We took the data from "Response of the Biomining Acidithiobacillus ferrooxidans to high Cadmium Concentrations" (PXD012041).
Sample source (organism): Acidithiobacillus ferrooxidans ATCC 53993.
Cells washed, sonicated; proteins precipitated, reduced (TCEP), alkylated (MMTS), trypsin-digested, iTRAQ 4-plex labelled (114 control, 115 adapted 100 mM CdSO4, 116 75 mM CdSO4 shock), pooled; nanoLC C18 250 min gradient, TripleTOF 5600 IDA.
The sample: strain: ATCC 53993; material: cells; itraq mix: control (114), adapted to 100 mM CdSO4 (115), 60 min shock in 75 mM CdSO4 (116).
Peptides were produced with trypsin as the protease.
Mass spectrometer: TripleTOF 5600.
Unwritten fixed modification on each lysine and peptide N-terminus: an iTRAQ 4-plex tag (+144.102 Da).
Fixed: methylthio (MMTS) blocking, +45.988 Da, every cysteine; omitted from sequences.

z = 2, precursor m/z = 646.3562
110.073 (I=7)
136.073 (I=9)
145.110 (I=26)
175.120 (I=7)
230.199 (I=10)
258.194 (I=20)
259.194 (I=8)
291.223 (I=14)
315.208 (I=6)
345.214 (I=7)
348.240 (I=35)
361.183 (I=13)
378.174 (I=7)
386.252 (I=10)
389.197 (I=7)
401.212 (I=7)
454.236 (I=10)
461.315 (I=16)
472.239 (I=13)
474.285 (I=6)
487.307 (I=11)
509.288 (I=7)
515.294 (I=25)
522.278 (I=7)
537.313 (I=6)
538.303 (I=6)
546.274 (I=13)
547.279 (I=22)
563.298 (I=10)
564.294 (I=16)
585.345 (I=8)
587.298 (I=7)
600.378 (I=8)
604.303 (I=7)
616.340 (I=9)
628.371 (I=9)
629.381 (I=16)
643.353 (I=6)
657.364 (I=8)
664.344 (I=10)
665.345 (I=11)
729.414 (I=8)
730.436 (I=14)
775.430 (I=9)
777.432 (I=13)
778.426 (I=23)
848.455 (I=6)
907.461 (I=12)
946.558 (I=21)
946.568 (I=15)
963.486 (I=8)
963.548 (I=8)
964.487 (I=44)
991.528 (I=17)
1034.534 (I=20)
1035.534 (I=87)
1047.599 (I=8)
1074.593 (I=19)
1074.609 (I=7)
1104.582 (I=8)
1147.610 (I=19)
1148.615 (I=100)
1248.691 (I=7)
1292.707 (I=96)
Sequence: LAGEITPAGYR (confidence 0.99)
Monoisotopic mass: 1290.7054 Da | Intensity explained: 20% | Source protein: GTP cyclohydrolase FolE2 (folE2, A0A2W1K056) | Location: 130-140 | Taxon: Acidithiobacillus ferrooxidans
Labelled peaks:
| m/z | ion |
|---|---|
| 136.073 | Imm-Y |
| 145.110 | intact tag |
| 175.120 | y1 |
| 230.199 | a1 |
| 258.194 | b1 |
| 378.174 | y3-NH3 |
| 386.252 | b3 |
| 515.294 | b4 |
| 546.274 | y5-NH3 |
| 563.298 | y5 |
| 628.371 | b5 |
| 664.344 | y6 |
| 729.414 | b6 |
| 777.432 | y7 |
| 963.486 | y9 |
| 1034.534 | y10 |